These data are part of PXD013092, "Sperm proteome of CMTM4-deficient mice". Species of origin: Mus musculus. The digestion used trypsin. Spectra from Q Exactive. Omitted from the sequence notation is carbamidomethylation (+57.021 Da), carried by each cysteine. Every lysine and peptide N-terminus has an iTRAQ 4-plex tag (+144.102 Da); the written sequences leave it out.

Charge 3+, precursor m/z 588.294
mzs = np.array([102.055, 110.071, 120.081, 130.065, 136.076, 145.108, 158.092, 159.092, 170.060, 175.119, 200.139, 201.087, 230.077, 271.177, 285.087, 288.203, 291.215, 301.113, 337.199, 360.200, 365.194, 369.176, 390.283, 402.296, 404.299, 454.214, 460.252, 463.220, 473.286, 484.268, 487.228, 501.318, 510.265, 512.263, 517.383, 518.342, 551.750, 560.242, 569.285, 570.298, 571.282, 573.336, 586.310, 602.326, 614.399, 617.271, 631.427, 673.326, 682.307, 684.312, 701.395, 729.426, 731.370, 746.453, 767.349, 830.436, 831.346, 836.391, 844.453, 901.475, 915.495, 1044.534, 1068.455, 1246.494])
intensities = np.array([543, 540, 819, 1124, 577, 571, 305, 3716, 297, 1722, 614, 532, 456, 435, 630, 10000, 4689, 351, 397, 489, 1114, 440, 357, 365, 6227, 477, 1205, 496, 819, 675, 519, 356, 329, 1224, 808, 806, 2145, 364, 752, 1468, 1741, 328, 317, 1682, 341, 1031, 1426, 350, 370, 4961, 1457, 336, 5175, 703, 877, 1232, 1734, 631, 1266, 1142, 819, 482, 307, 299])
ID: GYFGDM[Oxidation]WDNILK (99%)
Modified residues: oxidation on M6; Calculated mass: 1761.8640 Da; Intensity explained: 42%; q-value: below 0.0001; Protein match: Fatty-acid amide hydrolase 1 (Faah, O08914); Protein's organism: Mus musculus; Stretches of unproven order: G1-Y2
Peak identities: {"404.299": "y2", "684.312": "b5", "291.215": "y1", "159.092": "imm. W", "831.346": "b6", "631.427": "y4", "512.263": "b3", "365.194": "b2", "767.349": "b6-CH4SO", "120.081": "imm. F", "517.383": "y3", "569.285": "b4", "746.453": "y5", "484.268": "a3", "136.076": "imm. Y", "145.108": "tag ion", "230.077": "internal DN", "337.199": "a2", "614.399": "y4-NH3", "729.426": "y5-NH3", "1068.455": "b8-CH4SO", "1246.494": "b9"}